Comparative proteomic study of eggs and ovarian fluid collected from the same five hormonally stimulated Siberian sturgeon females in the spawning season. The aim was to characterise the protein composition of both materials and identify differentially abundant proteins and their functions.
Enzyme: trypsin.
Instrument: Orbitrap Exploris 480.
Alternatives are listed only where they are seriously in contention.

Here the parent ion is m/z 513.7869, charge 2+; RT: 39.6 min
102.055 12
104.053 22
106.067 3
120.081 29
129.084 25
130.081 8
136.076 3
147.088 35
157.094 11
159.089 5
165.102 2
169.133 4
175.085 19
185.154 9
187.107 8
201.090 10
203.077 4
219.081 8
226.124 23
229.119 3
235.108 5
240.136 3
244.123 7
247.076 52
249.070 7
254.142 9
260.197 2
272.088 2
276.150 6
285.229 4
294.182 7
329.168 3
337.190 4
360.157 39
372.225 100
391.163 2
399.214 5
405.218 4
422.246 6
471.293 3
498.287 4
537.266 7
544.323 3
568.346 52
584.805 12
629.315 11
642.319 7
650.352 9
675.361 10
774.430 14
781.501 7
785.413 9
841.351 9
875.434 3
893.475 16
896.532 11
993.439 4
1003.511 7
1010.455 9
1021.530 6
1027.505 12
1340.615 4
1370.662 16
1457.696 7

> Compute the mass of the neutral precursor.
By the relation M = (m/z − 1.00728) × 2, M is 1025.559 Da.

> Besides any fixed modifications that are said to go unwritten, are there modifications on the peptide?
Modifications to report: none.

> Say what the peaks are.
372.225 [y(3) +PQK]; 471.293 [y(4) +V]; 568.346 [y(5) +P]; 247.076 [b(2) +MD]; 360.157 [b(3) +L]; 219.081 [a(2)]; 294.182 [int. PVP]; 104.053 [imm. M]

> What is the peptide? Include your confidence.
MDLVPVPQK
Conf.: 0.98

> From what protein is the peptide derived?
Gelsolin (GSN, A0AAD8CRW3, Acipenser oxyrinchus), residues 24 to 32.